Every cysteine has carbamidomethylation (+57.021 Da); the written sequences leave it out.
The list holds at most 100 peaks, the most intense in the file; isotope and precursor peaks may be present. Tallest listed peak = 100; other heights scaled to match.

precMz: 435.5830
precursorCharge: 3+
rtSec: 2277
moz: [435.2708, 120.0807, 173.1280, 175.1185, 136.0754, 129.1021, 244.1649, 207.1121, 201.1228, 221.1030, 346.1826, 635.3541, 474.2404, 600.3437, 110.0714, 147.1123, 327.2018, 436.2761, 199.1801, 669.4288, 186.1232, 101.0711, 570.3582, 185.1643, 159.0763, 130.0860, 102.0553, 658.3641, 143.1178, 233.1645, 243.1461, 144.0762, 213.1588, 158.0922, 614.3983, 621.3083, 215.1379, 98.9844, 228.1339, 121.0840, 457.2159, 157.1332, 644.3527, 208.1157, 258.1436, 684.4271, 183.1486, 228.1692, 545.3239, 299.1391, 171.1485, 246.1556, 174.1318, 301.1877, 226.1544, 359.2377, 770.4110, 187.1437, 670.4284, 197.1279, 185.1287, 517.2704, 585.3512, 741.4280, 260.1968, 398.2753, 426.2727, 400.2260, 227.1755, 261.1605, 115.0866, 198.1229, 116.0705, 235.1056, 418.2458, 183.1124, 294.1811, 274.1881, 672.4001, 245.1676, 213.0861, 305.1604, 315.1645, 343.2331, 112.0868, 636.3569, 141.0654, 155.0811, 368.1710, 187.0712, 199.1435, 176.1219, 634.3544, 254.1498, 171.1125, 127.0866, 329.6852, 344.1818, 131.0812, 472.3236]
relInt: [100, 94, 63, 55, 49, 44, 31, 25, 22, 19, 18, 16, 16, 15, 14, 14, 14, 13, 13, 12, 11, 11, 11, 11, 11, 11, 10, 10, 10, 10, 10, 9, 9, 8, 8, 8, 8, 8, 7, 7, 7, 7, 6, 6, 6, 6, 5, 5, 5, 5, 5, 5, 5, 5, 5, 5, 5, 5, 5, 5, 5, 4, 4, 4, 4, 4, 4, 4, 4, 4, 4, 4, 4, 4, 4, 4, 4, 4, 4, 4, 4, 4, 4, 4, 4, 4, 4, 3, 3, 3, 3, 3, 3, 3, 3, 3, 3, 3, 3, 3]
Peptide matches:
1) KLTLEVFQGNR - 0.99
PTMs: none
Formula: C58H97N17O17
Calculated mass: 1303.7248 Da
Error: +1.8 ppm
Share of listed intensity explained: 23%
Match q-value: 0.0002
From protein: N-acetyltransferase domain-containing protein (PTTT1_LOCUS36027, A0A8J9T8E8)
Order not shown by the fragments: K1-T3, L4-V6, G9-N10
Assignments: 101.07 is imm Q; 102.06 is imm E; 112.09 is imm R-NH3; 120.08 is imm F; 121.08 is imm F 13C; 158.09 is y1-NH3; 175.12 is y1; 176.12 is y1 13C; 343.23 is b3; 344.18 is int TLE; 346.18 is y3; 457.22 is y4-NH3; 474.24 is y4; 621.31 is y5; 684.43 is b6

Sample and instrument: The biological material was derived from Phaeodactylum tricornutum. The sample: material: cells. Proteins were cut into peptides with trypsin. Source instrument: Q Exactive Plus.